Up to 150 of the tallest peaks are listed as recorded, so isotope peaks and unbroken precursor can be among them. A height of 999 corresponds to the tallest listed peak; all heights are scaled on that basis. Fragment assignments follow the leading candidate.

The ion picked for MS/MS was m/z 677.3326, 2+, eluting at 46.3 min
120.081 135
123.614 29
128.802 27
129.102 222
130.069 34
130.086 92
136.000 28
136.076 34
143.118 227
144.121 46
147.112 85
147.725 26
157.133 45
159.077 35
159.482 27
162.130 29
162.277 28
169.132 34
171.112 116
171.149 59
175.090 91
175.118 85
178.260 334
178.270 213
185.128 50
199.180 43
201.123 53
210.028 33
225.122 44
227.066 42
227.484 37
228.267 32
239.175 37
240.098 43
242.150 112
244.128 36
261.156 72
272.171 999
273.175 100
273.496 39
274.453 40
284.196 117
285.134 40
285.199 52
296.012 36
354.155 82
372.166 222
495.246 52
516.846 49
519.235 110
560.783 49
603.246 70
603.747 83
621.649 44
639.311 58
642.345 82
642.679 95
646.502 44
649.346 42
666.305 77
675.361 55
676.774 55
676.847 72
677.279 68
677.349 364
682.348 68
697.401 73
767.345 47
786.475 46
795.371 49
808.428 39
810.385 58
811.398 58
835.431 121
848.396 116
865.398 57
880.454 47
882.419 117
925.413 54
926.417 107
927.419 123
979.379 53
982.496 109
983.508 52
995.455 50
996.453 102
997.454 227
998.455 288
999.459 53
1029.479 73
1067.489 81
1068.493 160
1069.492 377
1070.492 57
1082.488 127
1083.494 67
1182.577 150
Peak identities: 175.118 is y1 +R, 272.171 is y2 +P, 835.431 is y7, 982.496 is y8 +F, 372.166 is b3 +AYH, 519.235 is b4 +F, 666.305 is b5 +F, 767.345 is b6 +T, 1082.488 is b9 +VTD, 354.155 is b3-18, 848.396 is b7-18, 120.081 is Imm-F, 136.076 is Imm-Y, 273.175 is y2 isotope, 983.508 is y8 isotope, 1083.494 is b9 isotope
Assignment: AYHFFTVTDPR (confidence 99%)
Modifications: none | Elemental formula: C64H88N16O17 | Calculated mass: 1352.6513 Da | Precursor error: -0.5 ppm | Intensity explained: 27% | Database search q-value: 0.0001 | Protein match: Sidoreflexin (SFXN1, A0A096N463) | Protein positions: 30-40 | Neutral mass: 1352.651 Da | Residues the ladder does not order: A1-H3, V7-D9

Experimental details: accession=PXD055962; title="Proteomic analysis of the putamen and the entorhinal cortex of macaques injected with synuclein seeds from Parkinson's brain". Recorded for this sample: organism: Papio (baboon). Enzyme used for proteolysis: trypsin. Precursors were fragmented using HCD; instrument: Orbitrap Fusion Lumos.